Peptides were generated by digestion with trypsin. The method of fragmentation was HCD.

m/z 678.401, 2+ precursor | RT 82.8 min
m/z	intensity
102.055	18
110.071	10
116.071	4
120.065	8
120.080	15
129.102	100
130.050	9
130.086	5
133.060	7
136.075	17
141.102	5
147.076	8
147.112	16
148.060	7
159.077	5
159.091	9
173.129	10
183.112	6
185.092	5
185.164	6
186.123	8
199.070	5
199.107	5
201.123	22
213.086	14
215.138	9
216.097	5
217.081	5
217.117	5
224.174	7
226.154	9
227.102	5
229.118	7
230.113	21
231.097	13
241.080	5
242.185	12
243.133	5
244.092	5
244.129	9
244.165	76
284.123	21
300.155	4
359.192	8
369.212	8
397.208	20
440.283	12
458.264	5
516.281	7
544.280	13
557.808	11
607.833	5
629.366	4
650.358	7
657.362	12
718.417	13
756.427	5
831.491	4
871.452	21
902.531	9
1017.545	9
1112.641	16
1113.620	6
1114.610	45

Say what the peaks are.
ion	m/z
y(1)	147.11
y(2)	244.17
y(3)	359.19
y(4)	458.26
y(6)	718.42
y(7)	831.49
y(8)	902.53
y(10)	1114.61
y(10) 2+	557.81
b(2)	242.19
b(10)	1112.64
y(1)-H2O	129.10
y(1)-NH3	130.09
y(2)-H2O	226.15
b(2)-H2O	224.17
int. PDA	284.12
int. DAI	300.16
int. LPDA	397.21
int. PDAIFI	657.36
imm(F)	120.08

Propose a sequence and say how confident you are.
{"KLPDAIFIVDPK": 0.99}

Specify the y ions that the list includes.
y1, y2, y3, y4, y6, y7, y8 and y10.

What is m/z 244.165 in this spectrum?
m/z 244.165: y(2), the last 2 residues (PK), charge 1+.